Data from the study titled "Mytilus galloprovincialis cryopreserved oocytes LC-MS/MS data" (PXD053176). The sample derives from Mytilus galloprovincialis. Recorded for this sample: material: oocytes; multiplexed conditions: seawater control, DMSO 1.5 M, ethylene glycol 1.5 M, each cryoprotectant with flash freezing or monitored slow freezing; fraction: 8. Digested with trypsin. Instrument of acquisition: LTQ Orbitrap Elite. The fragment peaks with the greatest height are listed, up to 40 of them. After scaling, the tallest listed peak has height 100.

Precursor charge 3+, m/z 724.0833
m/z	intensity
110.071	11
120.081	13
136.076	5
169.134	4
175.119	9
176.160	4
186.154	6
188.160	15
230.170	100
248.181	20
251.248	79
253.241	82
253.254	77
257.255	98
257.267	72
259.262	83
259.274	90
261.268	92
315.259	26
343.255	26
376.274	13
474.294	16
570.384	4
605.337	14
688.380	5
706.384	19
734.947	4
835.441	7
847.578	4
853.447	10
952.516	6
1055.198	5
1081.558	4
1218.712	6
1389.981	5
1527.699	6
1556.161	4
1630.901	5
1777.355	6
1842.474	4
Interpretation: (+229.16)-LMMTFVENQNK(+229.16)K(+229.16)
Estimated confidence: firm
Modifications: a TMT 6/10/11-plex tag on the N-terminus, a TMT 6/10/11-plex tag on K11 and a TMT 6/10/11-plex tag on K12; Molecular formula: C88[13C]12H167N20[15N]3O25S2; Error: +1.0 ppm; Backbone bonds with an ion: 9 of 11; Protein match: Mitochondrial import inner membrane translocase subunit (MGAL_10B028510, A0A8B6GU60); Protein's organism: Mytilus galloprovincialis; Order not fixed by the main ion series: N8-Q9, N10-K11
Assigned peaks: y1 at 376.274; y3 at 847.578; y6 at 1218.712; b1 at 343.255; b2 at 474.294; b3 at 605.337; b4 at 706.384; b5 at 853.447; b6 at 952.516; b7 at 1081.558; b4-18 at 688.380; b5-18 at 835.441; a1 at 315.259; Imm-F at 120.081; cleaved tag at 230.170